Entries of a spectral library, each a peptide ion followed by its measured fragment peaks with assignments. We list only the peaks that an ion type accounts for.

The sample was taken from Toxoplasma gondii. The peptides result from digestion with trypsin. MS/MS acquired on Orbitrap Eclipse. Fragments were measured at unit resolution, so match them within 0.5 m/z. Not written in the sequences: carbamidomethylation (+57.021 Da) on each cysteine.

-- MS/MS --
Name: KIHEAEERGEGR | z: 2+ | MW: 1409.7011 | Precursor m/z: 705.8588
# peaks
157.25 [8.62] y1-H2O+
175.27 [17.63] y1+
232.27 [100.00] y2+
379.42 [12.20] b3+
418.41 [19.24] y4+
452.43 [12.22] y8++
508.44 [18.36] b4+
574.50 [22.20] y5+
585.43 [73.82] y10++
641.98 [23.39] y11++
708.46 [45.51] b6+
837.53 [19.78] b7+
886.54 [16.11] y8-NH3+
903.54 [23.06] y8+
904.55 [9.53] y8+ isotope
993.65 [9.73] b8+
1015.58 [14.41] y9-NH3+
1152.66 [14.45] y10-NH3+
1179.73 [59.36] b10+
1180.74 [39.49] b10+ isotope
1236.76 [11.47] b11+
Est. probability: 99%

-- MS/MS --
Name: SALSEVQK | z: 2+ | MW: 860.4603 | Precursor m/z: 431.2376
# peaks
72.06 [5.73] imm(V)
86.07 [84.72] imm(L/I)
129.06 [13.20] y1-H2O+
131.10 [100.00] a2+
147.14 [9.92] y1+
159.07 [43.51] b2+
257.15 [18.02] y2-H2O+
258.18 [26.81] y2-NH3+
275.17 [21.55] y2+
374.31 [16.46] y3+
503.33 [13.94] y4+
590.41 [62.70] y5+
591.37 [20.56] y5+ isotope
703.49 [42.16] y6+
704.50 [19.13] y6+ isotope
Est. probability: 99%